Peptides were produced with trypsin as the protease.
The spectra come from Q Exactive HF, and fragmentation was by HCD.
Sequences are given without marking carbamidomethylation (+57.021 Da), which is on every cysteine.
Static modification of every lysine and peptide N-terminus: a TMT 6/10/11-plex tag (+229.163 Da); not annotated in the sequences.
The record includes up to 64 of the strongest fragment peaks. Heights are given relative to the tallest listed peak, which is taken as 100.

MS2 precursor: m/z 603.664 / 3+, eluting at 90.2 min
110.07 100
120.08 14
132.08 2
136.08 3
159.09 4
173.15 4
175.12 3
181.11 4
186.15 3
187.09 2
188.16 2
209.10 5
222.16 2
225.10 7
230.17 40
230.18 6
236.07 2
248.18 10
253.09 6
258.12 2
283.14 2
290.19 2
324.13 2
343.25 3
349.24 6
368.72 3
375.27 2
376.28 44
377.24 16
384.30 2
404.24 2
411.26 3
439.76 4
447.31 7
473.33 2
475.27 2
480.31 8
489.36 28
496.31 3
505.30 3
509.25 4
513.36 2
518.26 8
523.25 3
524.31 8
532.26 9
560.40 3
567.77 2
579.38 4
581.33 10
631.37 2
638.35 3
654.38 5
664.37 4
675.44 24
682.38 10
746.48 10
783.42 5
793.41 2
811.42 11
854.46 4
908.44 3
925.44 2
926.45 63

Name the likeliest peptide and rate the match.
1) FFGTEDHAWIK [0.99]

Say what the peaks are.
y(1) at 376.28, y(2) at 489.36, y(3) at 675.44, y(4) at 746.48, b(1) at 377.24, b(2) at 524.31, b(3) at 581.33, b(4) at 682.38, b(5) at 811.42, b(6) at 926.45, b(7)(2+) at 532.26, b(8)(2+) at 567.77, b(4)-18 at 664.37, b(5)-18 at 793.41, b(6)-18 at 908.44, b(7)-18(2+) at 523.25, a(1) at 349.24, a(2) at 496.31, a(4) at 654.38, a(5) at 783.42, internal HA-28 at 181.11, internal HA at 209.10, internal DH-28 at 225.10, internal DH at 253.09, internal AW at 258.12, internal DHA at 324.13, immonium H at 110.07, immonium F at 120.08, immonium W at 159.09, tag ion at 230.17

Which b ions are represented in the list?
b1, b2, b3, b4, b5, b6, b7 and b8.

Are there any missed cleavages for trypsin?
Missed sites: 0.

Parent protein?
Cytokine-like nuclear factor N-PAC (GLYR1, Q49A26), residues 46 to 56.

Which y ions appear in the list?
y1, y2, y3 and y4.